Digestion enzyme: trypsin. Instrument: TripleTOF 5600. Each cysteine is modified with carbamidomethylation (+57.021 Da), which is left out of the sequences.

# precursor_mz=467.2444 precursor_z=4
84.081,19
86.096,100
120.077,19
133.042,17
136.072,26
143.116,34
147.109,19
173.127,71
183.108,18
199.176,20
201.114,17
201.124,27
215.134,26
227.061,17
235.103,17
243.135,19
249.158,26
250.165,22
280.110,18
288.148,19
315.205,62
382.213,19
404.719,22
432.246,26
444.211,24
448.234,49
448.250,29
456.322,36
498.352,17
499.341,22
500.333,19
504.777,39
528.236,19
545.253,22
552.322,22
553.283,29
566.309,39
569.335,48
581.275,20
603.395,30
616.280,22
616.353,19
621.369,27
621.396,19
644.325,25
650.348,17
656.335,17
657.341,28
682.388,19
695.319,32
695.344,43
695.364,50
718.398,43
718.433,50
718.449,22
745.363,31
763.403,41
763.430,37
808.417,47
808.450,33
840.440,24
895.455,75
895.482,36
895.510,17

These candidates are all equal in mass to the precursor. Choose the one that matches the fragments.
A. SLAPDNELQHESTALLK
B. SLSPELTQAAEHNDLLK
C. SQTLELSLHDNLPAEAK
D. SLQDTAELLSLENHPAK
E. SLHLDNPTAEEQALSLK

Result: D, SLQDTAELLSLENHPAK.

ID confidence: near certain
Labelled peaks: immonium L/I (86.096), y8 (895.455), a2 (173.127), y3 (315.205), y8^2 (448.234), y7 (808.417), y6 (695.344), y5 (566.309), y9^2 (504.777), b2 (201.124), b4 (444.211), b5 (545.253), y7^2 (404.719), y10-H2O^2 (552.322), b5-NH3 (528.236), immonium K-NH3 (84.081)